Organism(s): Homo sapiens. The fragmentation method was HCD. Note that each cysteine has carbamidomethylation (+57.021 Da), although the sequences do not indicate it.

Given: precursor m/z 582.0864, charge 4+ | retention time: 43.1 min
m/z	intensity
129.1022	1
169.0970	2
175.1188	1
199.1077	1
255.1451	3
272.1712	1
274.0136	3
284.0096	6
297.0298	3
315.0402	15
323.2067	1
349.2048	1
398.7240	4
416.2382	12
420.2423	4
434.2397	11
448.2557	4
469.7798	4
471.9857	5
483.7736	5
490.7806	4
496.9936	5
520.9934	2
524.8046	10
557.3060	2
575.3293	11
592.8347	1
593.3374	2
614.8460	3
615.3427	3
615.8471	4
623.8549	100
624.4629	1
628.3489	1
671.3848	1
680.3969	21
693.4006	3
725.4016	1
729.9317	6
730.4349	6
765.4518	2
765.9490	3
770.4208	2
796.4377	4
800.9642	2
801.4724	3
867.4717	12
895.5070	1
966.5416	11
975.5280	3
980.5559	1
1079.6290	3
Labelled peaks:
* 175.1188 = y1
* 272.1712 = y2
* 693.4006 = y7
* 524.8046 = y11²⁺
* 575.3293 = y12²⁺
* 623.8549 = y13²⁺
* 416.2382 = y13³⁺
* 680.3969 = y14²⁺
* 729.9317 = y15²⁺
* 765.4518 = y16²⁺
* 800.9642 = y17²⁺
* 323.2067 = b3
* 557.3060 = b5
* 725.4016 = b7
* 796.4377 = b8
* 398.7240 = b8²⁺
* 867.4717 = b9
* 434.2397 = b9²⁺
* 966.5416 = b10
* 483.7736 = b10²⁺
* 1079.6290 = b11
* 255.1451 = y2-NH3
* 614.8460 = y13-H2O²⁺
* 615.3427 = y13-NH3²⁺
* 671.3848 = y14-H2O²⁺
* 169.0970 = int PA
* 199.1077 = int PT
* 628.3489 = int PKSFPA
* 615.8471 = y13-NH3²⁺+i
* 730.4349 = y15²⁺+i
* 765.9490 = y16²⁺+i
* 801.4724 = y17²⁺+i
Potential peptides:
* PPKSFPAAAVLPTGAARGPPAVPR 99%
Modifications: none; Formula: C107H173N31O27; Calculated mass: 2324.3117 Da; Precursor error: +2.1 ppm; Share of listed intensity explained: 79%; Bonds covered: 12 of 23; From protein: Vacuolar protein sorting-associated protein 37D (VPS37D, Q86XT2); Protein positions: 189-212; Measured neutral mass: 2324.316 Da; Order not fixed by the main ion series: P1-K3, S4-F5, P6-A7, G14-R17, G18-V22